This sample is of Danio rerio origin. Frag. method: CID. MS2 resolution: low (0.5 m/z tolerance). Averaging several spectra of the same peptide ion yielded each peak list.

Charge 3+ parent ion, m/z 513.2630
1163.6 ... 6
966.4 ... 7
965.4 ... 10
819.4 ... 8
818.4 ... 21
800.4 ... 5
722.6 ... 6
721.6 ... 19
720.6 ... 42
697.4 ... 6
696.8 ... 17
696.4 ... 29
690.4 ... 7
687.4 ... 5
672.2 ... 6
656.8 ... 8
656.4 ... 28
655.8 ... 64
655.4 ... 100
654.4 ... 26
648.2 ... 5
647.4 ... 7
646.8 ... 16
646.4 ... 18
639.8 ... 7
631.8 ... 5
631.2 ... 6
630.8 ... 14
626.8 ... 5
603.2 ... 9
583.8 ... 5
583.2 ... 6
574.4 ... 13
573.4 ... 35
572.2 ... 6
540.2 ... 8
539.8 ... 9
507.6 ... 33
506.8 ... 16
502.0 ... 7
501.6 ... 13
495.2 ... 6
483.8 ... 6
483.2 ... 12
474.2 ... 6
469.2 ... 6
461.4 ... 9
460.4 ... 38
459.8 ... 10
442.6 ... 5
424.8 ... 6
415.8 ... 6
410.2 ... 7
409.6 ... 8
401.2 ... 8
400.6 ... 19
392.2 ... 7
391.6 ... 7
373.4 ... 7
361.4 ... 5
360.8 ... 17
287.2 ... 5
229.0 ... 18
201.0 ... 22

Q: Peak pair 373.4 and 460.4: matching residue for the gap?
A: A difference of 87.0 is observed; it matches serine (S), residue mass 87.0.

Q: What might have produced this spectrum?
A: DLGSDDSQFLSLLK
Probability correct: 0.99
Other candidates: n/a

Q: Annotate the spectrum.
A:
y3 373.4
y4 460.4
y5 573.4
y5++ 287.2
y6 720.6
y6++ 360.8
y7++ 424.8
y11++ 626.8
y12++ 655.4
b6 603.2
b7 690.4
b8 818.4
b9 965.4
b9++ 483.2
b10++ 539.8
b12++ 639.8
b13++ 696.4
y7-H2O++ 415.8
y12-H2O++ 646.4
b8-H2O 800.4
b8-H2O++ 400.6
b9-H2O++ 474.2
b12-H2O++ 630.8
b13-H2O++ 687.4
parent-H2O+++ 507.6
y4 iso1 461.4
y5 iso1 574.4
y6 iso1 721.6
b8 iso1 819.4
b9 iso1 966.4